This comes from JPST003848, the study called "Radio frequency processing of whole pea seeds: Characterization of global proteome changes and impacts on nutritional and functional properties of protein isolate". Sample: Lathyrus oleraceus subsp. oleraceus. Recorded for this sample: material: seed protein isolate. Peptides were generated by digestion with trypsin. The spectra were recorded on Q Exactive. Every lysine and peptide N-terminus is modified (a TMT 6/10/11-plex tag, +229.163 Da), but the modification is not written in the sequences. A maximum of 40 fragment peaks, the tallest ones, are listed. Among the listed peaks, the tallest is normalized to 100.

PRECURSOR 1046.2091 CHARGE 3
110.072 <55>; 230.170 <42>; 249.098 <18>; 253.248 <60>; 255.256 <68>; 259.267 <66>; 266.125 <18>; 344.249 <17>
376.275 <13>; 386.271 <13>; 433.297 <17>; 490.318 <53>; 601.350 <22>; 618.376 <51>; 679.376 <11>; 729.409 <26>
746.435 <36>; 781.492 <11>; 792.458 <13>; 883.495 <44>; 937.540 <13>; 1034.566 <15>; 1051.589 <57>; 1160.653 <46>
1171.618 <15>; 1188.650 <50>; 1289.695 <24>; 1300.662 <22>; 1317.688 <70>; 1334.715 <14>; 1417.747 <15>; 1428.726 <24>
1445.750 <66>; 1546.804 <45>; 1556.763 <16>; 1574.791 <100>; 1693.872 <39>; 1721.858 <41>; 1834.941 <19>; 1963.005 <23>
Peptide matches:
#1 RFYLAGNHEQEFLQYQHQQGGK, 0.99
PTMs: only the fixed ones | Theoretical neutral mass: 3135.6044 Da | Matched intensity: 80% | Neutral mass: 3135.605 Da | Order not fixed by the main ion series: F2-G6, Y15-Q16
Assignments: [(110.07, "immonium H"), (230.17, "whole tag"), (266.13, "int QH"), (376.28, "y1"), (386.27, "b1"), (433.30, "y2"), (490.32, "y3"), (601.35, "y4-NH3"), (618.38, "y4"), (679.38, "b3-NH3"), (729.41, "y5-NH3"), (746.44, "y5"), (792.46, "b4-NH3"), (883.50, "y6"), (937.54, "b6"), (1034.57, "b7-NH3"), (1051.59, "b7"), (1160.65, "a8"), (1171.62, "b8-NH3"), (1188.65, "b8"), (1289.70, "a9"), (1300.66, "b9-NH3"), (1317.69, "b9"), (1417.75, "a10"), (1428.73, "b10-NH3"), (1445.75, "b10"), (1546.80, "a11"), (1574.79, "b11"), (1693.87, "a12"), (1721.86, "b12"), (1834.94, "b13"), (1963.01, "b14")]